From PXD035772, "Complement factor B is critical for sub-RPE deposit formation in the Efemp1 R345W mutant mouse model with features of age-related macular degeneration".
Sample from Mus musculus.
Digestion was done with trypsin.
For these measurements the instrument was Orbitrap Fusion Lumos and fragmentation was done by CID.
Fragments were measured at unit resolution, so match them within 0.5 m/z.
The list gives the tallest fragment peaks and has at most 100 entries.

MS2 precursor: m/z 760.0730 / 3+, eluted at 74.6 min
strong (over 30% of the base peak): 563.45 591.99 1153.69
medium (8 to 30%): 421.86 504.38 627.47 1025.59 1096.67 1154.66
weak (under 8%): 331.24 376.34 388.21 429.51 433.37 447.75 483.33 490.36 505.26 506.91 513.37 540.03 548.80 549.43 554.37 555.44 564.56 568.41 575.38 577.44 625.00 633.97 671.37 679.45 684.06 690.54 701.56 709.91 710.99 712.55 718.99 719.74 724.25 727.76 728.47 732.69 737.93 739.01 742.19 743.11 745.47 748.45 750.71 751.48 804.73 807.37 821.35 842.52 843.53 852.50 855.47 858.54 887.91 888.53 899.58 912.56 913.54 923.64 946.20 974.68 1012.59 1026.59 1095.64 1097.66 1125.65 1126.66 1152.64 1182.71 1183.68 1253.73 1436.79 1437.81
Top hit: [TMT6plex]-TGP[Oxidation]P[Oxidation]GPSGIAGP[Oxidation]P[Oxidation]GPP[Oxidation]GAAGK[TMT6plex]
Reliability: 70%
Neutral mass: 2277.197 Da
Peak assignments: 563.45 -> y10++, 591.99 -> y11++, 1153.69 -> b11, 1096.67 -> b10, 627.47 -> y12++, 1154.66 -> b11 isotope, 1025.59 -> b9, 504.38 -> y3, 421.86 -> y7++, 842.52 -> y7, 1125.65 -> y10, 577.44 -> b11++, 1097.66 -> b10 isotope, 433.37 -> y2, 923.64 -> b19++, 1182.71 -> y11, 887.91 -> b18++, 974.68 -> y20++, 548.80 -> b10++, 1026.59 -> b9 isotope, 1436.79 -> b14, 912.56 -> b8, 712.55 -> y14++, 1012.59 -> y9, 718.99 -> b14++, 1126.66 -> y10 isotope, 946.20 -> y19++, 745.47 -> y6, 671.37 -> b5, 1183.68 -> y11 isotope, 709.91 -> b14-H2O++, 568.41 -> b11-H2O++, 388.21 -> b2, 1437.81 -> b14 isotope, 843.53 -> y7 isotope, 913.54 -> b8 isotope, 505.26 -> y3 isotope